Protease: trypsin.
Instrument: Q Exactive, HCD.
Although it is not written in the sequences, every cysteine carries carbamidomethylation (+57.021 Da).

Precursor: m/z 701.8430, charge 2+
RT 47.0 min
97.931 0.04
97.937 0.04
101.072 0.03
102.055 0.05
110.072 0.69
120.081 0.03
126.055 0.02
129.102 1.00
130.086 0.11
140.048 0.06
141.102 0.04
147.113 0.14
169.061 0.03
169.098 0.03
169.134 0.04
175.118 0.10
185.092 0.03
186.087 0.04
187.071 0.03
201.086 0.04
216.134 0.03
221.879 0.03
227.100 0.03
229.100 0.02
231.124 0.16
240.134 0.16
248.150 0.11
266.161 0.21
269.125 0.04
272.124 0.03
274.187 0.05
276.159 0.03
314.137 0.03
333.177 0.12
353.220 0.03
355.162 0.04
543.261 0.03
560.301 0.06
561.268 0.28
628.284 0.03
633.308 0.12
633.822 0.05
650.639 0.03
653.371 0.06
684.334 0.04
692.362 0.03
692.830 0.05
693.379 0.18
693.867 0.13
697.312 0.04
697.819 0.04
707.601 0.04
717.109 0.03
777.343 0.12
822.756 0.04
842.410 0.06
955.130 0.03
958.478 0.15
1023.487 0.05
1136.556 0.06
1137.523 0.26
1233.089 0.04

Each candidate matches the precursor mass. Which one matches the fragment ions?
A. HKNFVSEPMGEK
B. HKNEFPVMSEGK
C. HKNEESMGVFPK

A, sequence HKNFVSEPMGEK. Matched b and y ions per candidate: 10 for A, 6 for B and 5 for C.

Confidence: 0.99
Peak labels: 147.11 [y1], 276.16 [y2], 333.18 [y3], 561.27 [y5], 777.34 [y7], 1023.49 [y9], 1137.52 [y10], 633.31 [y11 2+], 266.16 [b2], 842.41 [b7], 129.10 [y1-H2O], 130.09 [y1-NH3], 543.26 [y5-H2O], 248.15 [b2-H2O], 692.83 [prec-H2O 2+], 169.06 [int(GE-H2O)], 187.07 [int(GE)], 227.10 [int(EP)], 229.10 [int(PM)], 102.06 [immonium E], 110.07 [immonium H], 120.08 [immonium F]